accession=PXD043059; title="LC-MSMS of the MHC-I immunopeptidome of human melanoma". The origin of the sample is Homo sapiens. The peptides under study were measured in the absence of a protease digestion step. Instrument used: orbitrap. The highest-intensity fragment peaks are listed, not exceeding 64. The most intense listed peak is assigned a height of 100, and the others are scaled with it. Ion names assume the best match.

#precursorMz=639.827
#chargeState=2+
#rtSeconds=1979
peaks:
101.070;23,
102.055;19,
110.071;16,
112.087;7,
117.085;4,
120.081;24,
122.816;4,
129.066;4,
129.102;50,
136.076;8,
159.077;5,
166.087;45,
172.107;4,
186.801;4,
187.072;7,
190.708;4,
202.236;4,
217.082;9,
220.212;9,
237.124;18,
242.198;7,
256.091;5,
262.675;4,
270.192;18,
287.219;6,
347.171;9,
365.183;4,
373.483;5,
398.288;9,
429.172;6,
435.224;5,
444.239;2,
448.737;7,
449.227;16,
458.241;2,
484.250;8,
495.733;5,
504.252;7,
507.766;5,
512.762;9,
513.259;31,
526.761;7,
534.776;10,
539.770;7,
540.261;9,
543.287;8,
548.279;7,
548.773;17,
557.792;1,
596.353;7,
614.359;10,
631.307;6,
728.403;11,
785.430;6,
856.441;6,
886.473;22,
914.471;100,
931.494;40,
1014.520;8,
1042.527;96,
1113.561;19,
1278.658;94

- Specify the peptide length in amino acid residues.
  Length: 11 residues.

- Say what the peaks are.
  - 166.087: y1
- 237.124: y2
- 365.183: y3
- 270.192: b2
- 398.288: b3
- 614.359: b5
- 728.403: b6
- 785.430: b7
- 914.471: b8
- 1042.527: b9
- 1113.561: b10
- 347.171: y3-H2O
- 596.353: b5-H2O
- 448.737: b8-H2O²⁺
- 449.227: b8-NH3²⁺
- 512.762: b9-H2O²⁺
- 513.259: b9-NH3²⁺
- 548.279: b10-H2O²⁺
- 548.773: b10-NH3²⁺
- 242.198: a2
- 886.473: a8
- 631.307: precursor-NH3²⁺
- 159.077: internal-GE-CO
- 187.072: internal-GE
- 217.082: internal-SE
- 429.172: internal-NGEQ
- 101.070: immonium Q
- 102.055: immonium E
- 112.087: immonium R-NH3
- 120.081: immonium F

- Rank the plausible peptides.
  RIKSENGEQAF [99%]